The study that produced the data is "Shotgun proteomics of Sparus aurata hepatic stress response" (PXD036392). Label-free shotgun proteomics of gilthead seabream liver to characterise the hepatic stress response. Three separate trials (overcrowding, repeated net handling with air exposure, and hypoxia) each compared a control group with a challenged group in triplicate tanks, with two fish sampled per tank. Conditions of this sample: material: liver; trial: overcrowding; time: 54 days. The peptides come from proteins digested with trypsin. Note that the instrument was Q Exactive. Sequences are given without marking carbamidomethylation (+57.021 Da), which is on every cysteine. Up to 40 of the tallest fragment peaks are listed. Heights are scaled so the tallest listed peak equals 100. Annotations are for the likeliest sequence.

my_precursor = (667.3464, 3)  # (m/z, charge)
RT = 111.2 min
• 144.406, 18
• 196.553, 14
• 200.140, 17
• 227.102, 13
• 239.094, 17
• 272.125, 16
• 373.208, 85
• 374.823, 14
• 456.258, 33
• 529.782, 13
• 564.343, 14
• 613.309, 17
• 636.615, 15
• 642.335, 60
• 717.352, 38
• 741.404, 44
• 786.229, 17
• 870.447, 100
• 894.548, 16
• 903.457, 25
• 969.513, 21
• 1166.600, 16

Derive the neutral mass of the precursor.
(m/z − 1.00728) × 3 = 1999.017 Da.

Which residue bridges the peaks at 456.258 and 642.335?
They sit 186.077 apart, and that matches tryptophan (W) (residue mass 186.079).

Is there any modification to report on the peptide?
No, nothing to report.

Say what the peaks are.
y3 +PEK at 373.208; y6 +SAW at 717.352; y8 +SV at 903.457; b4 at 456.258; b5 +W at 642.335; b6 +V at 741.404; b7 +E at 870.447; b8 +V at 969.513; b10-H2O at 1166.600; internal PE at 227.102

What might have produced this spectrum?
* RLADWVEVQSVSAWPEK	confident